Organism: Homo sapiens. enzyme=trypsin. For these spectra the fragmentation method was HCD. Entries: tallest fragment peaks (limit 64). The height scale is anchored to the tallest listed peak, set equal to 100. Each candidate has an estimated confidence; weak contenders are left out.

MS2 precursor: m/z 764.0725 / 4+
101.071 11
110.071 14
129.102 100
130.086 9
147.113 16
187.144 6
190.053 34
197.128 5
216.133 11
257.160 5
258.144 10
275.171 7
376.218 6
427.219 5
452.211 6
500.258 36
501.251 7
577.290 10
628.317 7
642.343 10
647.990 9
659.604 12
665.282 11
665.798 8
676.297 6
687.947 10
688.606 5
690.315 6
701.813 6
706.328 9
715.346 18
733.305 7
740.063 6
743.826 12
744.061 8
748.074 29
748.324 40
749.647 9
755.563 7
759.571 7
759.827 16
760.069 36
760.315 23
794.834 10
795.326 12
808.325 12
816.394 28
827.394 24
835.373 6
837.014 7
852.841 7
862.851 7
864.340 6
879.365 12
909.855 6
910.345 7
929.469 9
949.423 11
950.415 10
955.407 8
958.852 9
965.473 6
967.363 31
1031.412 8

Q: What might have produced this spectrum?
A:
1. [Acetyl]-M[Oxidation]NNKFDALKDDDSGDHDQNEENSTQK [0.99]

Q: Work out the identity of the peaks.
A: 147.113 [y(1)] | 275.171 [y(2)] | 376.218 [y(3)] | 577.290 [y(5)] | 706.328 [y(6)] | 835.373 [y(7)] | 949.423 [y(8)] | 665.282 [y(11)^2+] | 794.834 [y(14)^2+] | 909.855 [y(16)^2+] | 967.363 [y(17)^2+] | 1031.412 [y(18)^2+] | 687.947 [y(18)^3+] | 955.407 [y(25)^3+] | 190.053 [b(1)] | 808.325 [b(6)] | 879.365 [b(7)] | 733.305 [b(12)^2+] | 862.851 [b(15)^2+] | 659.604 [b(17)^3+] | 864.340 [b(22)^3+] | 129.102 [y(1)-H2O] | 130.086 [y(1)-NH3] | 257.160 [y(2)-H2O] | 258.144 [y(2)-NH3] | 958.852 [y(17)-NH3^2+] | 748.074 [p-CH4SO^4+] | 759.571 [p-H2O^4+] | 759.827 [p-NH3^4+] | 101.071 [immonium Q] | 110.071 [immonium H] | 748.324 [p-CH4SO^4+ iso1]

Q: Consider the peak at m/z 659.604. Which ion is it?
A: mz=659.604; ion=b(17)^3+; description=the first 17 residues (MNNKFDALKDDDSGDHD), charge 3+